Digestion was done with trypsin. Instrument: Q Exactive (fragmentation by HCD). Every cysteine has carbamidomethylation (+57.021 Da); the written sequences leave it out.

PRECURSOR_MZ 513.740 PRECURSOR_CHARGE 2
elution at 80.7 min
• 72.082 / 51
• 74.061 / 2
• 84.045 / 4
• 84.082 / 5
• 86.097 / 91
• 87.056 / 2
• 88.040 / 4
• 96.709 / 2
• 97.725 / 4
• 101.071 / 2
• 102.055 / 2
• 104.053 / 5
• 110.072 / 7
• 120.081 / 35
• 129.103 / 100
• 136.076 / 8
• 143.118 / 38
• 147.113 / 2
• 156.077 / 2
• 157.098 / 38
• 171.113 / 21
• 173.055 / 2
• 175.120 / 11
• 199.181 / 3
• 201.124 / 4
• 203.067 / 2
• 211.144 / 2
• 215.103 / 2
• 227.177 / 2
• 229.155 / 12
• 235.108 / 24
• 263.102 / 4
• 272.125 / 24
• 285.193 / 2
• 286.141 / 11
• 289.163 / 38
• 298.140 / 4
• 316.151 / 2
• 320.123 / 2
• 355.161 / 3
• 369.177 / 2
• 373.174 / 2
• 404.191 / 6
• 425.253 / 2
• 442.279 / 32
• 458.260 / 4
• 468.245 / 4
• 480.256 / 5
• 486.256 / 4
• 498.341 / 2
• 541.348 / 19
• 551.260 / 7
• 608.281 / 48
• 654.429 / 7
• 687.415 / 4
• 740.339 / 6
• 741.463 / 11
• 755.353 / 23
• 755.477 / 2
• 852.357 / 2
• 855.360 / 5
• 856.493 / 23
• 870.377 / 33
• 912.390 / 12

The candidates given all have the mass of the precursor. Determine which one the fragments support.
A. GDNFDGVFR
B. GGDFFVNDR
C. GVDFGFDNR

Candidate C.

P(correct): 0.99
Annotation: 72.08 [immonium V]; 87.06 [immonium N]; 88.04 [immonium D]; 120.08 [immonium F]; 129.10 [a2]; 157.10 [b2]; 175.12 [y1]; 215.10 [internal VD]; 235.11 [internal DF-CO]; 263.10 [internal DF]; 272.13 [b3]; 289.16 [y2]; 320.12 [internal DFG]; 369.18 [y6-H2O^2+]; 404.19 [y3]; 551.26 [y4]; 608.28 [y5]; 755.35 [y6]; 852.36 [b8]; 870.38 [y7]